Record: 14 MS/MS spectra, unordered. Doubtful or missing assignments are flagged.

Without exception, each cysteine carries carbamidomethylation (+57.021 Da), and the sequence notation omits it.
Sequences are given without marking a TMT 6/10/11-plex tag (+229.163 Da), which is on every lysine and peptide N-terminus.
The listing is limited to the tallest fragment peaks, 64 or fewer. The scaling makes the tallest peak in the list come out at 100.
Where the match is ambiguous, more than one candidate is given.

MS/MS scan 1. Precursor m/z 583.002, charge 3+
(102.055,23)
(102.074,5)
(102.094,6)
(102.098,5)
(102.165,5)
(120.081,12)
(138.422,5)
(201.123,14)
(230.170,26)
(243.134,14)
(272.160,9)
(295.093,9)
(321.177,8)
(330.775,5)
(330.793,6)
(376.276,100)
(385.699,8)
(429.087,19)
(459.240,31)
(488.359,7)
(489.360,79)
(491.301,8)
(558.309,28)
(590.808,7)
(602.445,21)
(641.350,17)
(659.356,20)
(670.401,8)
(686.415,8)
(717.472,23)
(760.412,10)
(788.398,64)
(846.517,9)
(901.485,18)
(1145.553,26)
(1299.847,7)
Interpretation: NDVTELEDLIK - very strong, 99%
Formula: C71[13C]8H133N15[15N]2O26
Ion assignments:
ion	m/z
immonium E	102.055
int(VT)	201.123
tag ion	230.170
int(EL)	243.134
y1	376.276
b2	459.240
y2	489.360
b3	558.309
y3	602.445
b4-H2O	641.350
b4	659.356
y4	717.472
b5	788.398
y5	846.517
b6	901.485
b8	1145.553

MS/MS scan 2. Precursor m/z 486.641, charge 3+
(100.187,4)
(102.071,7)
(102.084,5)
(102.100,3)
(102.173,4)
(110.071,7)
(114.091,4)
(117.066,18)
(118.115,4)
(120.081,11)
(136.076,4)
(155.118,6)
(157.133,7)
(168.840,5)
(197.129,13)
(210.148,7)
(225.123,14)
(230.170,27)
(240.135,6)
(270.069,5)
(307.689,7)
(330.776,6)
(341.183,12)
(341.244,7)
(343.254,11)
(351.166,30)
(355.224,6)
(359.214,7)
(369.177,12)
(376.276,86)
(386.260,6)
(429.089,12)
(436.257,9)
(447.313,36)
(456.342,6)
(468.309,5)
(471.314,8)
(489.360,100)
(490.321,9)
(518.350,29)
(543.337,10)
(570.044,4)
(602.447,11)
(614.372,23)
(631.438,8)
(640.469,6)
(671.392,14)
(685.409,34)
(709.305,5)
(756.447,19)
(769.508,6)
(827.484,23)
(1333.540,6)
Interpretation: LEAAAAALAAK - very strong, 99%
Formula: C60[13C]8H118N14[15N]2O18
Ion assignments:
ion	m/z
tag ion	230.170
b1	343.254
y1	376.276
y2	447.313
y3	518.350
b3	543.337
b4	614.372
y4	631.438
b5	685.409
b6	756.447
b7	827.484

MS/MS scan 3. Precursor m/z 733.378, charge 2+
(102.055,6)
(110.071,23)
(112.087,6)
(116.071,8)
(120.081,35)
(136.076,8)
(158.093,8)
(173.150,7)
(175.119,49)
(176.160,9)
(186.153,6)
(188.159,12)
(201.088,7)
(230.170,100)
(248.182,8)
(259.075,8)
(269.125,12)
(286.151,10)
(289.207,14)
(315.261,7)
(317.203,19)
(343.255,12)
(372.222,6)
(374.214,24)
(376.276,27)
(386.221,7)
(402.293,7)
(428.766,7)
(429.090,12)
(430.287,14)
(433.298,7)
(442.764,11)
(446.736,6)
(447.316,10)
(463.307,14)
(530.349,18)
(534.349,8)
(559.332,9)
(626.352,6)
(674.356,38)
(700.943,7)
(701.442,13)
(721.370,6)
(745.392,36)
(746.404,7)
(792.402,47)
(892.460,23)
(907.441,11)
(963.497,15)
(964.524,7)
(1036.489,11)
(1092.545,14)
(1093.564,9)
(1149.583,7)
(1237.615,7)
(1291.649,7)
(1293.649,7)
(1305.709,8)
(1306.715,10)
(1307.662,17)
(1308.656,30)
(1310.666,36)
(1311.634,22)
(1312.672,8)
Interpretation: SLEDAFAEAQR - very strong, 99%
Formula: C60[13C]4H101N16[15N]O22
Ion assignments:
ion	m/z
immonium E	102.055
immonium R-NH3	112.087
immonium F	120.081
y1-NH3	158.093
y1	175.119
int(AE)	201.088
tag ion	230.170
y2-NH3	286.151
a1	289.207
b1	317.203
y3	374.214
a2	402.293
b2	430.287
b3	559.332
b4	674.356
y6	721.370
b5	745.392
y7	792.402
b6	892.460
y8	907.441
b7	963.497
y9	1036.489
b8	1092.545
b10	1291.649

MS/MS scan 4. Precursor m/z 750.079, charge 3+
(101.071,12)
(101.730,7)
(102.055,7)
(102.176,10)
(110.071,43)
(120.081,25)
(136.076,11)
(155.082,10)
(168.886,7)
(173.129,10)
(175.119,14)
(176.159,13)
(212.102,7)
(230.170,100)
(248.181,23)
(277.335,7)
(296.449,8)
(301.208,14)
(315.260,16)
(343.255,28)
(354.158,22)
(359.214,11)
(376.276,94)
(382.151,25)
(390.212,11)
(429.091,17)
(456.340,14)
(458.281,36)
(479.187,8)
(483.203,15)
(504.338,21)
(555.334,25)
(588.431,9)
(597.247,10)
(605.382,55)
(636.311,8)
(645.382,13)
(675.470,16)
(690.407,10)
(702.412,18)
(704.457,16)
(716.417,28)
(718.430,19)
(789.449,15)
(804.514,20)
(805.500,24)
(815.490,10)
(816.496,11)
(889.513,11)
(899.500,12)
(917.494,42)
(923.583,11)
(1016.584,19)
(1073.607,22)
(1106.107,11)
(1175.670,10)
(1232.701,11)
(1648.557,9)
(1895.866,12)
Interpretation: LDPFSQVGPGSETVTQK - very strong, 99%
Formula: C94[13C]8H164N22[15N]2O32
Ion assignments:
ion	m/z
immonium Q	101.071
immonium E	102.055
immonium F	120.081
int(GPG)	212.102
tag ion	230.170
a1	315.260
b1	343.255
y1	376.276
b2	458.281
y2	504.338
b3	555.334
y3	605.382
b4	702.412
y4	704.457
y5	805.500
b6	917.494

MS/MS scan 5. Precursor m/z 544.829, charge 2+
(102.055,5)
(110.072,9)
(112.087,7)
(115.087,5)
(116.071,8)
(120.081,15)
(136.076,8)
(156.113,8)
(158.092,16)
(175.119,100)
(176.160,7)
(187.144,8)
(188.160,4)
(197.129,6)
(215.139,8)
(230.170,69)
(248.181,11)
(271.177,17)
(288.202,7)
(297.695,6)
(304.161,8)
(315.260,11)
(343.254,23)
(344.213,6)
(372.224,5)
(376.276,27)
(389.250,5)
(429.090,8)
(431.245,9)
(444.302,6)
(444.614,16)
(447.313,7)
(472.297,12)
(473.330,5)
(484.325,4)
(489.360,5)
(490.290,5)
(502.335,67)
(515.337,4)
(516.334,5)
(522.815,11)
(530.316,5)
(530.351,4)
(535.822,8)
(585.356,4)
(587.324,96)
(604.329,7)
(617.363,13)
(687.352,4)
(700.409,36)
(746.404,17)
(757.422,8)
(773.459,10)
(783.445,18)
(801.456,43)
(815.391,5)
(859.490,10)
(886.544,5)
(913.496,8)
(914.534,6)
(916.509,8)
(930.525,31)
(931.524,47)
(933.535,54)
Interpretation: LEDLTLR - very strong, 99%
Formula: C45[13C]4H86N11[15N]O15
Protein: Hypoxia up-regulated protein 1 (Hyou1, Q63617)
Ion assignments:
ion	m/z
immonium E	102.055
immonium R-NH3	112.087
y1-NH3	158.092
y1	175.119
int(LT-CO)	187.144
int(LT-H2O)	197.129
int(LT)	215.139
tag ion	230.170
y2-NH3	271.177
y2	288.202
a1	315.260
b1	343.254
y3-NH3	372.224
y3	389.250
a2	444.302
b2	472.297
y4-H2O	484.325
y4	502.335
precursor-H2O++	535.822
b3	587.324
y5	617.363
b4	700.409
y6	746.404
a5	773.459
b5-H2O	783.445
b5	801.456
a6	886.544
b6	914.534

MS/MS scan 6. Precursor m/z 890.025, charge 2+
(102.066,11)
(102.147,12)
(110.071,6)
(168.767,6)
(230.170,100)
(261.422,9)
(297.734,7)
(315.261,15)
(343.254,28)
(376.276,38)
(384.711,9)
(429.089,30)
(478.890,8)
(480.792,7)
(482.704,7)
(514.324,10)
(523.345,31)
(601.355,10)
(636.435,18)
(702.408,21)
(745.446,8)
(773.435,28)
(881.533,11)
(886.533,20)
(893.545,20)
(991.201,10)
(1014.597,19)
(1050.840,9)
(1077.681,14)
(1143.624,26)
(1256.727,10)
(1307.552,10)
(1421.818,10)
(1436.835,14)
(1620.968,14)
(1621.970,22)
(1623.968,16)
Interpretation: LQSLQSELQFK - weak, 60%; alternatively LQSLQSEQLFK - very weak, 30%
The order of two neighbouring residues is in doubt.
Ion assignments (top candidate):
ion	m/z
tag ion	230.170
a1	315.261
b1	343.254
y1	376.276
y2	523.345
precursor-NH3++	881.533
b6	886.533
y5	893.545
b9	1256.727
y10	1436.835

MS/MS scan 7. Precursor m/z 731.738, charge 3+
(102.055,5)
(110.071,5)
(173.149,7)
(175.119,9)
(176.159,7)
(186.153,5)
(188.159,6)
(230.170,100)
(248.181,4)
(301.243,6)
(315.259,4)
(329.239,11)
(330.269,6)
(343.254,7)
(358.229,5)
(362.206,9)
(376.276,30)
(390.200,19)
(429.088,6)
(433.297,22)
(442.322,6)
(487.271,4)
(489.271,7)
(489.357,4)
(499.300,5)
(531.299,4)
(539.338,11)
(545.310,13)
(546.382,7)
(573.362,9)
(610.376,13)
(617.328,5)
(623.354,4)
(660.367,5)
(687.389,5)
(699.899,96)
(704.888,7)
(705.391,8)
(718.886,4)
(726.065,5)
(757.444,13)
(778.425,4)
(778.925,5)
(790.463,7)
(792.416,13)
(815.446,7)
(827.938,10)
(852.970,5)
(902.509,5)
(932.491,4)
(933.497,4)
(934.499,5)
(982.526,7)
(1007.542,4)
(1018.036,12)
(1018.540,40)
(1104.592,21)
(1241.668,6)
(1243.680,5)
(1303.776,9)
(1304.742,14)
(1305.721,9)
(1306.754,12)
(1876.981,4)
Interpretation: CVQDKPSYFAYK - very strong, 99%
Formula: C93[13C]12H160N19[15N]3O26S
Protein: Annexin A10 (Anxa10, A0ABK0L9T9)
Ion assignments:
ion	m/z
tag ion	230.170
a1	362.206
y1	376.276
b1	390.200
b2	489.271
y2	539.338
b5++	545.310
y3	610.376
b3	617.328
b8++	718.886
precursor-NH3+++	726.065
y4	757.444
b9++	792.416
b10++	827.938
y10++	852.970
y11++	902.509
y6	1007.542
y7	1104.592

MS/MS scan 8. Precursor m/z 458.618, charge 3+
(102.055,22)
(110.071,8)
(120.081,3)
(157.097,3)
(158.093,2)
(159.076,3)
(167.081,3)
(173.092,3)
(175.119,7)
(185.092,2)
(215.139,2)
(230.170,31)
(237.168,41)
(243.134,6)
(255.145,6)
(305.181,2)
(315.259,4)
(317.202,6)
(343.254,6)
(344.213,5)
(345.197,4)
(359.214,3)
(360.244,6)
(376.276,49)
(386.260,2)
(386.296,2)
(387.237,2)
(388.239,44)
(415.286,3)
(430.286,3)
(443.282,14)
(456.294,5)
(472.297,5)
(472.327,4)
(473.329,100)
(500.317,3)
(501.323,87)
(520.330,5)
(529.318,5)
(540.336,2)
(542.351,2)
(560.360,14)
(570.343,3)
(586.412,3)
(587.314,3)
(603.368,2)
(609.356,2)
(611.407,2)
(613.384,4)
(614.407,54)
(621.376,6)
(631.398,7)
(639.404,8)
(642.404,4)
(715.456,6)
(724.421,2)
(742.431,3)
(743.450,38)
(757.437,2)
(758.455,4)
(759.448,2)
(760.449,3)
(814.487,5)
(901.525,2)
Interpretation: SAILEASPK - very strong, 99%
Formula: C56[13C]8H110N12[15N]2O18
Ion assignments:
ion	m/z
immonium E	102.055
int(SP-CO)	157.097
int(AS)	159.076
int(SP-H2O)	167.081
int(SP)	185.092
int(LE-CO)	215.139
tag ion	230.170
y2++	237.168
int(LE)	243.134
b1	317.202
a2	360.244
y1	376.276
b2	388.239
y2	473.329
b3	501.323
y3-H2O	542.351
y3	560.360
a4	586.412
y4-H2O	613.384
b4	614.407
y4	631.398
a5	715.456
y5-H2O	742.431
b5	743.450
b6	814.487
b7	901.525

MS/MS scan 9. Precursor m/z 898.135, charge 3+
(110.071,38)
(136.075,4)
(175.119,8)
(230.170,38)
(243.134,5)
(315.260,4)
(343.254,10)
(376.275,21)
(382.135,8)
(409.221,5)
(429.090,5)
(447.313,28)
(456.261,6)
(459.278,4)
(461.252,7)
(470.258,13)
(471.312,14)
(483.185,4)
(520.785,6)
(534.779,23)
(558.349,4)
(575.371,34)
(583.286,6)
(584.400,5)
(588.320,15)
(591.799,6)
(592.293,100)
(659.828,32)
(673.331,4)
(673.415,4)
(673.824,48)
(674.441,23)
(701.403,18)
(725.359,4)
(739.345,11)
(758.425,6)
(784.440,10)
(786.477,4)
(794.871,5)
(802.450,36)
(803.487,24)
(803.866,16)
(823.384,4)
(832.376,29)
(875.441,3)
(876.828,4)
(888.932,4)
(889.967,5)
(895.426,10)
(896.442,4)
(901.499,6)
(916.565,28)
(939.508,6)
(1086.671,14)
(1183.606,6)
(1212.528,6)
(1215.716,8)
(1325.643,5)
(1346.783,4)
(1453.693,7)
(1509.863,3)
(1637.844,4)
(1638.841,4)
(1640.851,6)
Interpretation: GATELTHEDYMEGILEVQAK - very strong, 99%
Formula: C112[13C]8H192N26[15N]2O39S
Protein: 26S proteasome regulatory subunit 6A (Psmc3, Q63569)
Ion assignments:
ion	m/z
immonium H	110.071
immonium Y	136.075
tag ion	230.170
int(EL)	243.134
y1	376.275
int(HED)	382.135
y2	447.313
b3	459.278
b7-H2O++	461.252
b7++	470.258
int(THED)	483.185
b8++	534.779
y3-NH3	558.349
y3	575.371
b9-H2O++	583.286
b4	588.320
b9++	592.293
b10++	673.824
y4	674.441
b5	701.403
b11++	739.345
b6-H2O	784.440
b6	802.450
y5	803.487
b12++	803.866
b13++	832.376
y6	916.565
b7	939.508
y8	1086.671
y9	1215.716

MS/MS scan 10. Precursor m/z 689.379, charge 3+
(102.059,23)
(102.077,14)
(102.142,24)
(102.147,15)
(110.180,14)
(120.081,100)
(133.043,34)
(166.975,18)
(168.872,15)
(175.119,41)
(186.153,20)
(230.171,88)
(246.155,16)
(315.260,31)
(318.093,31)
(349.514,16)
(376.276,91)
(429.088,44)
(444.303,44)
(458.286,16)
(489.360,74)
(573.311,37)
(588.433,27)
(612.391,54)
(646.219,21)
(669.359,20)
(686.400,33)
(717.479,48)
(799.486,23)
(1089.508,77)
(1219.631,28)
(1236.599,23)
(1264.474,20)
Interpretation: TLPACSDDFLEVLK - very strong, 99%
Formula: C87[13C]8H154N18[15N]2O28S
Protein: Kinetochore associated 1 (Kntc1, A0A8I6G9X6)
Ion assignments:
ion	m/z
immonium F	120.081
immonium C(cam)	133.043
tag ion	230.171
int(SDD)	318.093
y1	376.276
b2	444.303
y2	489.360
y3	588.433
b4	612.391
int(PACSDD)	646.219
y4	717.479
b8	1089.508

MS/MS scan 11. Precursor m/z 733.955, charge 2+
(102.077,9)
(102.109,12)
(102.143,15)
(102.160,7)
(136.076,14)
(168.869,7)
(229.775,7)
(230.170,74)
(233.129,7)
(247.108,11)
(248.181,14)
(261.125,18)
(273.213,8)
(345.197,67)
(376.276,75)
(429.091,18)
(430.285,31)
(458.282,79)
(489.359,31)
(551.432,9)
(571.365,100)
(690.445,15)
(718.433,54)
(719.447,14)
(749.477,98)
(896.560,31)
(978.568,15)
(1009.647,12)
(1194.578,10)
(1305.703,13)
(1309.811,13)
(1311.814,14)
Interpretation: DILFPYIK - very strong, 99%
Formula: C67[13C]8H117N11[15N]2O16
Protein: Enolase-phosphatase E1 (Enoph1, Q5PPH0)
Ion assignments:
ion	m/z
immonium Y	136.076
tag ion	230.170
int(PY-CO)	233.129
int(PY)	261.125
b1	345.197
y1	376.276
a2	430.285
b2	458.282
y2	489.359
b3	571.365
b4	718.433
y4	749.477

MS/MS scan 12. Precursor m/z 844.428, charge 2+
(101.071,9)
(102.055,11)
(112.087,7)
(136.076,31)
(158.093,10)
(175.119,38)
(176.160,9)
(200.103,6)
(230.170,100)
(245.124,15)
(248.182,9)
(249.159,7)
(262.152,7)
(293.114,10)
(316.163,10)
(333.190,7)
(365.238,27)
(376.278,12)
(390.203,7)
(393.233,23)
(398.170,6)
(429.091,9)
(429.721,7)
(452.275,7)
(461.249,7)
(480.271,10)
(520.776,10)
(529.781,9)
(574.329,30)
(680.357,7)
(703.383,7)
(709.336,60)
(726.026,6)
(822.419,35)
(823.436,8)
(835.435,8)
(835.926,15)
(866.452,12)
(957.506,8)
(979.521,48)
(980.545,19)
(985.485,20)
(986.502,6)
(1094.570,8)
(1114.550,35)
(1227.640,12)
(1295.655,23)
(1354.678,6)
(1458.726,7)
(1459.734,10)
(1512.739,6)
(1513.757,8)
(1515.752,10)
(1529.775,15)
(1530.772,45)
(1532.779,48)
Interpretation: YSNDLYELQASR - very strong, 99%
Formula: C71[13C]4H115N18[15N]O25
Protein: Host cell factor 1 (Hcfc1, D3ZN95)
Ion assignments:
ion	m/z
immonium Q	101.071
immonium E	102.055
immonium R-NH3	112.087
immonium Y	136.076
y1-NH3	158.093
y1	175.119
int(QA)	200.103
tag ion	230.170
y2-NH3	245.124
y2	262.152
int(YE)	293.114
y3-NH3	316.163
y3	333.190
a1	365.238
b1	393.233
a2	452.275
y4	461.249
b2	480.271
y5	574.329
y6	703.383
b4	709.336
b5	822.419
precursor-H2O++	835.435
precursor-NH3++	835.926
y7	866.452
y8	979.521
b6	985.485
b11	1513.757

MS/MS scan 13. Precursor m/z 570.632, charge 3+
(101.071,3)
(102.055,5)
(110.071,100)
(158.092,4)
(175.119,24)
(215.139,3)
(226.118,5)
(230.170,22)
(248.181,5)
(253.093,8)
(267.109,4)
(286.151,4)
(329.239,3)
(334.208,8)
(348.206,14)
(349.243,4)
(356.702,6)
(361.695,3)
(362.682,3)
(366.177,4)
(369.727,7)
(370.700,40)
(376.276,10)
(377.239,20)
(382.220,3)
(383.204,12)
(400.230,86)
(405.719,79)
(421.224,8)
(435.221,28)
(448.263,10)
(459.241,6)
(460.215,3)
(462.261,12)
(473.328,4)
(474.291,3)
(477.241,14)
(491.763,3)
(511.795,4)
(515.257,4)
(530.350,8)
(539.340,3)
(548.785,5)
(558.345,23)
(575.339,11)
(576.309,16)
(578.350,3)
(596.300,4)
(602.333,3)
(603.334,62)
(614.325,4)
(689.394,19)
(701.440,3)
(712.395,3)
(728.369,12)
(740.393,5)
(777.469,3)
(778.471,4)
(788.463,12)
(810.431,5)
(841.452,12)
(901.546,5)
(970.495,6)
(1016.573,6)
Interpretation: FPEHELNVDPQR - very strong, 99%
Formula: C73[13C]4H117N20[15N]O23
Protein: Hypoxia up-regulated protein 1 (Hyou1, Q63617)
Ion assignments:
ion	m/z
immonium Q	101.071
immonium E	102.055
immonium H	110.071
y1-NH3	158.092
y1	175.119
int(PQ)	226.118
tag ion	230.170
int(EH)	267.109
y2-NH3	286.151
a1	349.243
b4-H2O++	361.695
b4++	370.700
b1	377.239
y3-H2O	382.220
y3-NH3	383.204
y3	400.230
b5++	435.221
b2	474.291
y8-NH3++	477.241
b6++	491.763
y4	515.257
b7++	548.785
a3	575.339
b3	603.334
y5	614.325
a4	712.395
y6	728.369
b4	740.393
y7	841.452
y8	970.495

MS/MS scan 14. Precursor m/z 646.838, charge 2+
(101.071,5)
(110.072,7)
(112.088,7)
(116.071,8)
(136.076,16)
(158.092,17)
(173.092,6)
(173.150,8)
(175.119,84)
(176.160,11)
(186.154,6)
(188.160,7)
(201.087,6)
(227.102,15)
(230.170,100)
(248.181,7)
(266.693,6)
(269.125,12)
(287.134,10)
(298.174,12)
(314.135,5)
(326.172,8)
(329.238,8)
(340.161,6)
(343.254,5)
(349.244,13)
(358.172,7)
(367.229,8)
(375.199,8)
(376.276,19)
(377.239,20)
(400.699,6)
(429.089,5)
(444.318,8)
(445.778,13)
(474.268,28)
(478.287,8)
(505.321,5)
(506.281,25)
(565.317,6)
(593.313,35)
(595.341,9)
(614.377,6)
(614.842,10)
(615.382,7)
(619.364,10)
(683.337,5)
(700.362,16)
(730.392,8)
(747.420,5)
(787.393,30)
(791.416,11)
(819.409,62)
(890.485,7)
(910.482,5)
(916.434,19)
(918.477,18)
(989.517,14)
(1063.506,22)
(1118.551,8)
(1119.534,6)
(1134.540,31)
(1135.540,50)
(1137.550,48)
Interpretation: FESPEVAER - very strong, 99%
Formula: C54[13C]4H90N13[15N]O19
Ion assignments:
ion	m/z
immonium R-NH3	112.088
y1-NH3	158.092
int(AE-CO)	173.092
y1	175.119
int(AE)	201.087
int(PE)	227.102
tag ion	230.170
y2-NH3	287.134
int(ESP)	314.135
int(PEV)	326.172
a1	349.244
y3-NH3	358.172
y3	375.199
b1	377.239
y4	474.268
a2	478.287
b2	506.281
a3	565.317
b3	593.313
y6-NH3	683.337
y6	700.362
y7	787.393
a5	791.416
b5	819.409
a6	890.485
y8	916.434
b6	918.477
b7	989.517
b8	1118.551

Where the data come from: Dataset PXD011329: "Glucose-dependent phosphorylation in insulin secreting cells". This one is from Rattus norvegicus. RIPA lysis, TCEP reduction, iodoacetamide alkylation, methanol/chloroform precipitation, trypsin/LysC digestion, TMT10plex labelling and pooling, TiO2 phosphopeptide enrichment; nano RP-LC MS/MS on an LTQ Orbitrap Elite with C18 PepMap columns. The sample was digested using trypsin. The measurements were made on LTQ Orbitrap Elite.